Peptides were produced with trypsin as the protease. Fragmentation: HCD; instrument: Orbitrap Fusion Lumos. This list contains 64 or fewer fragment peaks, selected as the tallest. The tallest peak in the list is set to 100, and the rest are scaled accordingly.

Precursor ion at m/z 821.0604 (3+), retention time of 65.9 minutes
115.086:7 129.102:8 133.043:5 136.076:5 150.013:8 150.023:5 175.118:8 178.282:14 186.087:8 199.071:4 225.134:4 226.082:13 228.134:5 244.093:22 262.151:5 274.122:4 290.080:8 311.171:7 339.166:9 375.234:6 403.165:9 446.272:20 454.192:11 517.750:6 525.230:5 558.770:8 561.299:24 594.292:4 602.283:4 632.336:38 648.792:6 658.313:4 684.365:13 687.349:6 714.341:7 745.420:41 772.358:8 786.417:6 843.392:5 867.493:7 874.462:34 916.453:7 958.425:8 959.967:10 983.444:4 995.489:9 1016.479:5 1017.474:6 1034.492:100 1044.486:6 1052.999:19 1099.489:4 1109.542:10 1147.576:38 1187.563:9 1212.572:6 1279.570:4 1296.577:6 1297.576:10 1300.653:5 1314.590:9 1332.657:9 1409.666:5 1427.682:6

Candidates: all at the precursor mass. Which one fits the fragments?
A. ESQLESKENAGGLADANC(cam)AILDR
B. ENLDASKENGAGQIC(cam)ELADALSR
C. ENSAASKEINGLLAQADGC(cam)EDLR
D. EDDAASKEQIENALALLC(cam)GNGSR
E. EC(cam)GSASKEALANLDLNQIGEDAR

B, that is, ENLDASKENGAGQIC(cam)ELADALSR.

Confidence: 99%
Assignments: 133.04 = imm C(cam), 175.12 = y_1, 186.09 = int(GQ), 226.08 = b_2-H2O, 228.13 = int(NL), 244.09 = b_2, 262.15 = y_2, 274.12 = int(IC(cam)), 290.08 = int(C(cam)E), 339.17 = b_3-H2O, 375.23 = y_3, 403.17 = int(IC(cam)E), 446.27 = y_4, 454.19 = b_4-H2O, 517.75 = y_9(2+), 525.23 = b_5-H2O, 561.30 = y_5, 632.34 = y_6, 648.79 = b_13-H2O(2+), 658.31 = y_12-NH3(2+), 714.34 = b_14(2+), 745.42 = y_7, 843.39 = y_16-H2O(2+), 874.46 = y_8, 916.45 = y_17(2+), 959.97 = y_18(2+), 983.44 = b_9-H2O, 995.49 = y_19(2+), 1016.48 = y_9-H2O, 1017.47 = y_9-NH3, 1034.49 = y_9, 1044.49 = y_20-NH3(2+), 1053.00 = y_20(2+), 1109.54 = y_21(2+), 1147.58 = y_10, 1296.58 = b_13-H2O, 1297.58 = b_13-NH3, 1314.59 = b_13, 1332.66 = y_12, 1409.67 = b_14-H2O, 1427.68 = b_14